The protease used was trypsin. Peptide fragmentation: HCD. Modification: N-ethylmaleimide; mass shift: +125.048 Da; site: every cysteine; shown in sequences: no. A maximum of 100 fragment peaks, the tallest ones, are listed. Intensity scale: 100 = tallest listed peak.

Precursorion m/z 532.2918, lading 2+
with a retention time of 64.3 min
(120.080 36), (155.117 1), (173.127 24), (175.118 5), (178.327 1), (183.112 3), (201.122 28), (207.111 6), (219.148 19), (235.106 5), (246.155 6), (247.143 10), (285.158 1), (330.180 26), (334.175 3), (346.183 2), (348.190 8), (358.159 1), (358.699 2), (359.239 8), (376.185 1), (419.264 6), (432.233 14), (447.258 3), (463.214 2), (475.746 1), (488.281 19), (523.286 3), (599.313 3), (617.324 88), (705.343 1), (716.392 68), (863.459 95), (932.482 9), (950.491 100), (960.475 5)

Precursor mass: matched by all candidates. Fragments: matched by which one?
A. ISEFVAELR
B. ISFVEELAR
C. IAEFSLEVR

The answer is B.

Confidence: near certain
Ions assigned:
175.118 → y1+
246.155 → y2+
359.239 → y3+
488.281 → y4+
617.324 → y5+
716.392 → y6+
358.699 → y6++
863.459 → y7+
432.233 → y7++
950.491 → y8+
475.746 → y8++
201.122 → b2+
348.190 → b3+
447.258 → b4+
705.343 → b6+
599.313 → y5-H2O+
932.482 → y8-H2O+
183.112 → b2-H2O+
330.180 → b3-H2O+
173.127 → a2+
419.264 → a4+
523.286 → precursor-H2O++
207.111 → SF-CO internal
219.148 → FV-CO internal
235.106 → SF internal
247.143 → FV internal
334.175 → SFV internal
358.159 → VEE internal
376.185 → FVE internal
463.214 → SFVE internal
120.080 → F immonium